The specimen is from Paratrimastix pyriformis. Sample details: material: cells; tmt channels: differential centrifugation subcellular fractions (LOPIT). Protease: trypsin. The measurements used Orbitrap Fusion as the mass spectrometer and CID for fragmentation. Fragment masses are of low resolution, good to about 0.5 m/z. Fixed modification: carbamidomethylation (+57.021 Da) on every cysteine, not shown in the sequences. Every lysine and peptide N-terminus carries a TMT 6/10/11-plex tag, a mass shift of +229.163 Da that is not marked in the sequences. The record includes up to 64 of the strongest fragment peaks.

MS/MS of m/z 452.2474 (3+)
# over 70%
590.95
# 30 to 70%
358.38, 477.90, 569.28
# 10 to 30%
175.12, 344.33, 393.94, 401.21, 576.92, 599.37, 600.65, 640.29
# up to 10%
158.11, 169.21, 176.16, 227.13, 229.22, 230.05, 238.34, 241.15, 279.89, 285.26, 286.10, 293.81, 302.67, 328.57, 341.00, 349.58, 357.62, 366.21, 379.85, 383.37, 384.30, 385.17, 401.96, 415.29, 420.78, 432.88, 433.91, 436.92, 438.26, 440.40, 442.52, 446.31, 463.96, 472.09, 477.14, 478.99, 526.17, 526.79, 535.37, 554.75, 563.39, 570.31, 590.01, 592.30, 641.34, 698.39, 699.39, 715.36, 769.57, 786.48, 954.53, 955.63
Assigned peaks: 175.12 = y1+ +R; 401.21 = y3+ +PE; 569.28 = y5+ +PA; 285.26 = y5++; 640.29 = y6+ +A; 229.22 = b2++ +AR; 293.81 = b3++ +E; 358.38 = b4++ +E; 393.94 = b5++ +A; 442.52 = b6++ +P; 954.53 = b7+ +A; 477.90 = b7++; 590.95 = b9++ +PE; 158.11 = y1-NH3+; 698.39 = b4-NH3+; 446.31 = p-H2O+++; 570.31 = y5+ 13C; 641.34 = y6+ 13C; 699.39 = b4-NH3+ 13C; 955.63 = b7+ 13C
Best candidate: AREEAPAPER - 0.99
Modifications: only the fixed ones
Formula: C54[13C]4H96N17[15N]O19
Theoretical neutral mass: 1353.7204 Da
Intensity explained: 65%
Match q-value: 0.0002
Species: Paratrimastix pyriformis